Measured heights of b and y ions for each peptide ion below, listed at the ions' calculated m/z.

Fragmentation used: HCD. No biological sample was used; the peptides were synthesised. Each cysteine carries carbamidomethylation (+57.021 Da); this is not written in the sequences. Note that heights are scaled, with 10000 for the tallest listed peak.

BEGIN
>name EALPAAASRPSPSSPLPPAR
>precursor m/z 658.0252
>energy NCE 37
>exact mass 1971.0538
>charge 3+
#M/Z,rel_int,annotation
175.119,1000,y1+
201.087,3101,b2+
220.634,300,y4++
314.171,200,b3+
343.209,300,y3+
440.262,2200,y4+
631.354,200,y12++
650.398,1000,y6+
674.870,700,y13++
710.389,1801,y14++
737.430,400,y7+
745.907,4700,y15++
781.426,4800,y16++
824.462,200,y8+
829.952,10000,y17++
886.494,300,y18++
921.515,400,y9+
1008.547,100,y10+
1051.553,200,b11+
1105.600,1600,y11+
END

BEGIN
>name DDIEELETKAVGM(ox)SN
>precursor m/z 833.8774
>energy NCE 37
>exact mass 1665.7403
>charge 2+
#M/Z,rel_int,annotation
133.061,6299,y1+
220.093,10000,y2+
231.061,10000,b2+
344.145,9399,b3+
367.128,1000,y3+
424.150,2400,y4+
473.188,6699,b4+
523.218,2200,y5+
594.255,1700,y6+
602.230,6001,b5+
715.314,2500,b6+
722.350,2300,y7+
823.398,2600,y8+
844.357,900,b7+
952.440,1600,y9+
1065.525,1200,y10+
1144.537,1801,b10+
END

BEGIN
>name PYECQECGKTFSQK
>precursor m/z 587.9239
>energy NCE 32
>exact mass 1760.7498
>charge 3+
#M/Z,rel_int,annotation
147.113,7700,y1+
261.123,7900,b2+
275.171,1500,y2+
362.203,4600,y3+
390.166,5601,b3+
478.237,2800,y8++
509.272,3201,y4+
550.197,2000,b4+
606.788,1801,y10++
610.320,6001,y5+
627.250,800,b10++
678.255,3701,b5+
686.803,8398,y11++
738.414,1300,y6+
751.324,8501,y12++
795.436,5298,y7+
807.298,2700,b6+
832.856,10000,y13++
955.467,5601,y8+
967.328,900,b7+
1024.350,1200,b8+
1084.509,3899,y9+
1152.445,600,b9+
1372.598,1200,y11+
END

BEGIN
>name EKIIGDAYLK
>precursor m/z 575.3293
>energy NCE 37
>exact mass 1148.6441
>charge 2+
#M/Z,rel_int,annotation
147.113,4167,y1+
258.145,3750,b2+
260.197,5415,y2+
371.229,8335,b3+
423.260,3542,y3+
484.313,625,b4+
494.297,5210,y4+
510.808,417,y9++
609.324,1042,y5+
666.346,9790,y6+
727.398,208,b7+
779.430,10000,y7+
892.514,5835,y8+
END

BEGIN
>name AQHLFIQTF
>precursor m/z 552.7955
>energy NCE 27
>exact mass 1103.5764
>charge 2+
#M/Z,rel_int,annotation
166.086,6899,y1+
200.103,700,b2+
267.134,10000,y2+
299.161,100,b5++
337.162,2100,b3+
355.703,500,b6++
395.193,900,y3+
419.732,1200,b7++
450.246,3401,b4+
453.248,100,y7++
470.256,1600,b8++
508.277,200,y4+
597.314,5801,b5+
710.398,6499,b6+
838.457,6001,b7+
905.488,200,y7+
939.505,1400,b8+
END

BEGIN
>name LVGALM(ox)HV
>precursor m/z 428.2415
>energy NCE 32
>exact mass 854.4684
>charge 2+
#M/Z,rel_int,annotation
118.086,1100,y1+
213.160,2900,b2+
255.145,9600,y2+
270.181,900,b3+
293.655,100,y5++
341.218,100,b4+
402.181,3000,y3+
515.265,1400,y4+
586.302,800,y5+
643.323,10000,y6+
742.392,1700,y7+
END